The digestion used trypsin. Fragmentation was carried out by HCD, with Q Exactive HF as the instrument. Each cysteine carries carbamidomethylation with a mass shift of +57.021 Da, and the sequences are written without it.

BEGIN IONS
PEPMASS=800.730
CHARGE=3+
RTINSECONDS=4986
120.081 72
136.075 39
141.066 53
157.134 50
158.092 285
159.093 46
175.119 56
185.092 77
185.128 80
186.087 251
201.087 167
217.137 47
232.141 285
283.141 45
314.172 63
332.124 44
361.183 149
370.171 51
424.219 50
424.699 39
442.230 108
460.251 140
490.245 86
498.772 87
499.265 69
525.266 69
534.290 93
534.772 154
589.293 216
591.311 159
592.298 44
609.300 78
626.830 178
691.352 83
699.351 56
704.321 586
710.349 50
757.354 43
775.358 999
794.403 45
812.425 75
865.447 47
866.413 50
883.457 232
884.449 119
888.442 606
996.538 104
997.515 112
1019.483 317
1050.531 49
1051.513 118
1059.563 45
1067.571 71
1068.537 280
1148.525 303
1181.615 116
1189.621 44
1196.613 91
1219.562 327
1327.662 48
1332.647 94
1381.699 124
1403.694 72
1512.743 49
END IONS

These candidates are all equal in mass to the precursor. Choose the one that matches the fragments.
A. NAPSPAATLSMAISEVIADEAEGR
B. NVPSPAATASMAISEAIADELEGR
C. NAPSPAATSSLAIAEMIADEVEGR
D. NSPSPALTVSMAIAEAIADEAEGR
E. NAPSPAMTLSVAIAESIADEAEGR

C, peptide NAPSPAATSSLAIAEMIADEVEGR. b and y ions with a match: 8 for A, 3 for B, 22 for C, 4 for D and 6 for E.

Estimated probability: 99%
Matched peaks: 157.134: int(LA-CO), 158.092: a2, 175.119: y1, 185.092: int(PS), 185.128: int(LA), 186.087: b2, 201.087: int(AE), 232.141: y2, 283.141: b3, 314.172: int(IAE), 361.183: y3, 370.171: b4, 424.219: int(PSPAA), 460.251: y4, 525.266: int(PSPAAT), 589.293: y5, 609.300: b7, 704.321: y6, 710.349: b8, 757.354: y7-H2O, 775.358: y7, 888.442: y8, 1019.483: y9, 1050.531: b12-H2O, 1051.513: b12-NH3, 1068.537: b12, 1148.525: y10, 1181.615: b13, 1219.562: y11, 1332.647: y12, 1381.699: b15, 1403.694: y13, 1512.743: b16